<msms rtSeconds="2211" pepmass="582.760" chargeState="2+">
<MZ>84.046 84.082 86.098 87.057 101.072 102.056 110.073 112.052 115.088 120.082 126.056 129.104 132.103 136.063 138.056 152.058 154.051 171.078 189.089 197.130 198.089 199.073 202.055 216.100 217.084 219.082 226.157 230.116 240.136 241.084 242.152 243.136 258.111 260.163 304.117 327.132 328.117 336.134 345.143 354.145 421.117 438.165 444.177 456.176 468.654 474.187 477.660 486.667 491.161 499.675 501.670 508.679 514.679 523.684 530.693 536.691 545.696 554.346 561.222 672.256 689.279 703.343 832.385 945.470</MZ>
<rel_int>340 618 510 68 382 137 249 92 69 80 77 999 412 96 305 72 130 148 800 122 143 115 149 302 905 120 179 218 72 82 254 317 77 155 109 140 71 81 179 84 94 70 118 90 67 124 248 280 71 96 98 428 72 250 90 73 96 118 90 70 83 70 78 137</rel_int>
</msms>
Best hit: SESQEENTQL, 99%
Molecular formula: C45H73N13O23
Bond coverage: 5 of 9
Source protein: 1-phosphatidylinositol 4,5-bisphosphate phosphodiesterase beta-3 (PLCB3, Q01970)
Residues: 1225-1234
Organism: Homo sapiens
Precursor neutral mass: 1163.505 Da
Annotated peaks: {"217.084": "b2", "189.089": "a2", "86.098": "L/I immonium", "132.103": "y1", "101.072": "Q immonium", "84.046": "E-H2O immonium", "243.136": "y2-NH3", "242.152": "y2-H2O", "345.143": "internal-ESQ", "260.163": "y2", "327.132": "internal-ESQ-H2O", "102.056": "E immonium", "474.187": "internal-ESQE", "199.073": "b2-H2O", "304.117": "b3", "561.222": "b5", "672.256": "b6-H2O", "87.057": "N immonium"}

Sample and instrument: The sample comes from Homo sapiens. Recorded for this sample: strain: HAP1; material: cultured cells; extract: HLA class I immunopeptides (W6/32 immunoprecipitation). These peptides were analyzed without prior protease digestion. Instrument: Q Exactive HF (fragmentation by HCD).